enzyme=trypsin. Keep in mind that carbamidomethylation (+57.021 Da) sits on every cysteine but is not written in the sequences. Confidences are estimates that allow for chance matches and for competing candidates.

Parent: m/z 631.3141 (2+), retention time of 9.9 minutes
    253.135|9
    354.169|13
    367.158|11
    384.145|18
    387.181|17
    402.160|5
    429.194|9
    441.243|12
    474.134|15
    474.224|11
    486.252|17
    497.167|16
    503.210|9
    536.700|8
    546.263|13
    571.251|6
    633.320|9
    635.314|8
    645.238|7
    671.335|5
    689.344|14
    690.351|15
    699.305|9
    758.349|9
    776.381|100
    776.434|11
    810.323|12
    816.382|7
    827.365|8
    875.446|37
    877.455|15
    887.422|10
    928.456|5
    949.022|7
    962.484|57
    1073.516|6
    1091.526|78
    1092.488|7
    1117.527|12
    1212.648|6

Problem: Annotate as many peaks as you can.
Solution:
b4: 387.181
internal SENA: 402.160
b5: 486.252
y10++: 546.263
y6-H2O: 671.335
y6: 689.344
y7: 776.381
b8: 816.382
y8: 875.446
b9: 887.422
y9: 962.484
y10-H2O: 1073.516
y10: 1091.526

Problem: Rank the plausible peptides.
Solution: AVESVSENAEVK
Chance of being right: 99%

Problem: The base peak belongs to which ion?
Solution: m/z 776.381: y7, the last 7 residues (SENAEVK), charge 1+.

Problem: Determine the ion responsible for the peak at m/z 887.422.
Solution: The peak at m/z 887.422 is assigned to b9, which represents the first 9 residues (AVESVSENA), charge 1+.

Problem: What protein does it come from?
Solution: phenylalanine--tRNA ligase (LOC104230973, A0A1U7X5N2, Nicotiana sylvestris), residues 340 to 351; the same sequence is also encoded elsewhere (other genes: 3).